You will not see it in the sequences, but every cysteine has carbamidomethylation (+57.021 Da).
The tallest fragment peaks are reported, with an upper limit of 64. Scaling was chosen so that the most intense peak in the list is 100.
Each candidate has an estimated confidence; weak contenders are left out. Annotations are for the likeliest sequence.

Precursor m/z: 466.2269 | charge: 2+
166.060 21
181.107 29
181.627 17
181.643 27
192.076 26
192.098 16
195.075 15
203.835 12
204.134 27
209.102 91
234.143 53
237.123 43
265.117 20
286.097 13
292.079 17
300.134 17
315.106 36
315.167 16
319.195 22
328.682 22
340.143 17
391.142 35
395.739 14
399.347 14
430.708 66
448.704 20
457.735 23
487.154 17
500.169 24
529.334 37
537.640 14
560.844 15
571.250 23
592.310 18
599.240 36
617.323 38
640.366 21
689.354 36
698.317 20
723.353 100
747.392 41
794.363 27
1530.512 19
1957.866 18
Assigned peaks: y6 723.353 | b2 209.102 | y7^2 430.708 | y2 234.143 | b5 599.240 | MCV internal 391.142 | a2 181.107 | b4 500.169 | a5 571.250 | b6 698.317 | y5 592.310 | b3 340.143
Match: AHMCVVSK (very strong)
Elemental formula: C38H66N12O11S2 | Monoisotopic mass: 930.4415 Da | Error: -2.5 ppm | Organism: Saccharomyces cerevisiae | Stretches of unproven order: S7-K8

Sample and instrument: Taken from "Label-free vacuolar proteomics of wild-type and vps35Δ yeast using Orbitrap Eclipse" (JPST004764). The origin of the sample is Saccharomyces cerevisiae. Sample details: strain: BY4741; material: isolated vacuoles; genotype: vps35 deletion; time: stationary phase. Protease used: trypsin. Instrument: Orbitrap Eclipse; fragmentation: HCD.